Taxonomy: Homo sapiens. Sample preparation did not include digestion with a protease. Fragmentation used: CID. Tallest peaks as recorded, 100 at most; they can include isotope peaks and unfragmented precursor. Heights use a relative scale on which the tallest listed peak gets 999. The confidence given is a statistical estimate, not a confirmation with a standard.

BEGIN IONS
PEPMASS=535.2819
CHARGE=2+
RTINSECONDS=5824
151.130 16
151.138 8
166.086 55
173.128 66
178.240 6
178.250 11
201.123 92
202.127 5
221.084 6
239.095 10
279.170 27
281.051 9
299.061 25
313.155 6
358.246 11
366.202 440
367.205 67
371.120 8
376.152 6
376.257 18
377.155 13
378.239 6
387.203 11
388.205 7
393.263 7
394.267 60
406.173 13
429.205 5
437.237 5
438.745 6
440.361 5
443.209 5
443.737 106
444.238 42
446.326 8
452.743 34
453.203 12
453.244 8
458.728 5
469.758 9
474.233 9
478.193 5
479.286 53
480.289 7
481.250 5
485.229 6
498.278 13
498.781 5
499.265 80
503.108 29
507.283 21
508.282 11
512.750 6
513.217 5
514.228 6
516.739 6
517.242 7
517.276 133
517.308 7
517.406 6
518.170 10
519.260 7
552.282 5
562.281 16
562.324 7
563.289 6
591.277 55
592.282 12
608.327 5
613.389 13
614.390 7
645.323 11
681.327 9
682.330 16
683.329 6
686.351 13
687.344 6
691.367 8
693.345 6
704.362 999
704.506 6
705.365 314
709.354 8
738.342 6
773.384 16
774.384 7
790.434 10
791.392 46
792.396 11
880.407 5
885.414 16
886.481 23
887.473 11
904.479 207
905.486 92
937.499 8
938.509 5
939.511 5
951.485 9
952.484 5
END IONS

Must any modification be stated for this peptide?
No, none to report.

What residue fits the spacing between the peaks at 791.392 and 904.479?
Here the gap is 113.087, a match for leucine or isoleucine (L/I) with its residue mass of 113.084.

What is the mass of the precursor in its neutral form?
Mass (neutral) 1068.549 Da, computed as (m/z − 1.00728) × 2.

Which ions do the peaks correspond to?
704.362,b6
366.202,y3
705.365,b6 isotope
904.479,b8
905.486,b8 isotope
201.123,LS internal
367.205,y3 isotope
173.128,LS-CO internal
166.086,y1
591.277,b5
479.286,y4
791.392,b7
279.170,y2
773.384,b7-H2O
686.351,b6-H2O
592.282,b5 isotope
792.396,b7 isotope
774.384,b7-H2O isotope
480.289,y4 isotope
478.193,b4
202.127,LS internal isotope

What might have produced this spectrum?
FQSDLLSIF
Match confidence: 0.99
Close rivals: none found

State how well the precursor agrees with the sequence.
Error in ppm: +0.1 (calculated m/z 535.2819).

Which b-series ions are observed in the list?
b4, b5, b6, b7 and b8.